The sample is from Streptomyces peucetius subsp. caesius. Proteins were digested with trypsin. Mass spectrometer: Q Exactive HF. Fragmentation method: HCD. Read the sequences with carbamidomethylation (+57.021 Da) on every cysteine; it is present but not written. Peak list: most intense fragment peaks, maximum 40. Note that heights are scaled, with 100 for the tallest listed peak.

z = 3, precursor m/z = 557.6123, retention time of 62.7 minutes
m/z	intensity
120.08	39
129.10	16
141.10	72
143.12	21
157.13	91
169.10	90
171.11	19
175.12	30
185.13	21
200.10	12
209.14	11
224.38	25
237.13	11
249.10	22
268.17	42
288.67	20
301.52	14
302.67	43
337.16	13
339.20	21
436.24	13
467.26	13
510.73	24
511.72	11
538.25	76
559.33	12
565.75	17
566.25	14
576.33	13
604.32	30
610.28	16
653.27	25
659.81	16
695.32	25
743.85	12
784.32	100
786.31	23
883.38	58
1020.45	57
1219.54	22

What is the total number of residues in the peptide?
The peptide is 15 residues long.

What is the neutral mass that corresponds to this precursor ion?
1669.815 Da, which is the difference m/z − 1.00728 multiplied by 3.

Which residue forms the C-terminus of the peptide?
R = arginine.

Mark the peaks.
784.32: y6; 157.13: a2; 169.10: internal-PA; 538.25: y4; 141.10: internal-PA-CO; 883.38: y7; 1020.45: y8; 268.17: internal-PAV; 175.12: y1; 604.32: internal-PAVAQH; 695.32: y12²⁺; 653.27: y5; 510.73: y8²⁺; 1219.54: y10; 339.20: internal-PAVA; 143.12: internal-AV-CO; 185.13: b2; 171.11: internal-AV; 565.75: y9-H2O²⁺; 659.81: y11²⁺; 610.28: y10²⁺; 566.25: y9-NH3²⁺; 337.16: internal-AQH; 467.26: internal-PAVAQ; 743.85: y13²⁺; 200.10: internal-AQ; 209.14: internal-HV-CO; 237.13: internal-HV

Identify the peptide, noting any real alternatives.
ALPAVAQHVMDMMTR (99%)

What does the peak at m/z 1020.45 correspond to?
That peak, m/z 1020.45, is y8: the last 8 residues (HVMDMMTR), charge 1+.

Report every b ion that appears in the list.
b2.